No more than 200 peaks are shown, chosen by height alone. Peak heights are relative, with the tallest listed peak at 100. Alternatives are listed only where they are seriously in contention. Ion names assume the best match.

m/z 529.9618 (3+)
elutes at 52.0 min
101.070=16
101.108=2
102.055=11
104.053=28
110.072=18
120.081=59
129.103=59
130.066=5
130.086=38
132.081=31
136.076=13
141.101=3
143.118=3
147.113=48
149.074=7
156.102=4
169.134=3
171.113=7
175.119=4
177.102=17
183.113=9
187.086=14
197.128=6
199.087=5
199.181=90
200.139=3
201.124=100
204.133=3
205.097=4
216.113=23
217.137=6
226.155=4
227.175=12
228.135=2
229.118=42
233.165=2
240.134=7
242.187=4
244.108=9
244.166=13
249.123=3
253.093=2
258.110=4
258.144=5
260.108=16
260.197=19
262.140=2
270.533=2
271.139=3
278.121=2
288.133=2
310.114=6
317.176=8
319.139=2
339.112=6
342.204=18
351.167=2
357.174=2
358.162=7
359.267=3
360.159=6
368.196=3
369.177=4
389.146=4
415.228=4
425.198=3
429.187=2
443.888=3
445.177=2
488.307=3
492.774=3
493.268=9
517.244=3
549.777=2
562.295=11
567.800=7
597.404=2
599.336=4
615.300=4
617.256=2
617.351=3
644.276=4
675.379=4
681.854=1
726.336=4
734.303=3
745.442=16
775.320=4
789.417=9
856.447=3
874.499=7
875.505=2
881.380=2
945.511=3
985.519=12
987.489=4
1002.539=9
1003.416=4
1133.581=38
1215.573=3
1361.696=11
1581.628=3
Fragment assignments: 199.181 = a2, 129.103 = y1-H2O, 147.113 = y1, 130.086 = y1-NH3, 1133.581 = y9, 104.053 = immonium M, 260.197 = y2, 342.204 = b3, 745.442 = y6, 101.070 = immonium Q, 227.175 = b2, 985.519 = y8-NH3, 102.055 = immonium E, 1361.696 = y11, 1002.539 = y8, 493.268 = y8-NH3(2+), 358.162 = int. EEV, 874.499 = y7, 360.159 = int. DIM, 242.187 = y2-H2O, 599.336 = y5-H2O, 615.300 = b10(2+), 389.146 = int. MQE, 617.351 = y5, 359.267 = y3, 492.774 = y8-H2O(2+), 517.244 = int. MQEK, 488.307 = y4, 101.108 = immonium K, 875.505 = y7 iso1
Proposed peptide: LLDIMQEKEEVLK, 0.99
Modified residues: none
Formula: C70H122N16O23S
Calculated monoisotopic mass: 1586.8589 Da
Mass error: +2.9 ppm
Share of listed intensity explained: 45%
From protein: Isochorismatase family protein (FUT82_04275, A0A0B7GSU1)
Location: 22-34
Probable second peptide in the scan: LGVNIFGNPK, 2+, precursor 529.80. Ions: 171.113 = b2, 244.166 = y2, 415.228 = y4, 562.295 = y5, 675.379 = y6, 945.511 = y9

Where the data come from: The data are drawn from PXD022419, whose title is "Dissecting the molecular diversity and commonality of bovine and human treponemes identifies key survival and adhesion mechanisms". Recorded for this sample: material: cell pellet. Digestion of the proteins employed trypsin. The mass spectrometer used for acquisition was Q Exactive.